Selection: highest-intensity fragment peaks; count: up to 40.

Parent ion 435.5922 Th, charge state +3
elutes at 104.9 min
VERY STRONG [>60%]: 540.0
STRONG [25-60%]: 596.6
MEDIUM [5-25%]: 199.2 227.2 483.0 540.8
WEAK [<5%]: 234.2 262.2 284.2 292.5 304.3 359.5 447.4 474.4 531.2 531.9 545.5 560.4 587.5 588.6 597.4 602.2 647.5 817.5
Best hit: LLNFGLSLDGKK
Reliability: very high
Modified residues: none; Chemical formula: C60H101N15O17; Precursor mass error: +3.7 ppm; Matched intensity: 83%; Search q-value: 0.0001; Protein match: Pseudouridylate synthase (B9G79_09250, A0A1Z3N8H0); Position in protein: 166-177; Organism: Bdellovibrio bacteriovorus; Neutral mass: 1303.755 Da
Peak identities: 647.5: y6, 817.5: y8, 483.0: y9++, 540.0: y10++, 596.6: y11++, 227.2: b2, 587.5: y11-H2O++, 199.2: a2

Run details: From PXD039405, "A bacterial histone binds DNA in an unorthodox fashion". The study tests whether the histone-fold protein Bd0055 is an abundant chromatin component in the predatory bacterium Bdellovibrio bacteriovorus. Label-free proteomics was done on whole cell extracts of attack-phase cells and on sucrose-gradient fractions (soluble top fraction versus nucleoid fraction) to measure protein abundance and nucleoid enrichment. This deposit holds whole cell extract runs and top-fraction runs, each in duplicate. Digestion was done with trypsin. These are CID spectra. Fragments were measured at unit resolution, so match them within 0.5 m/z.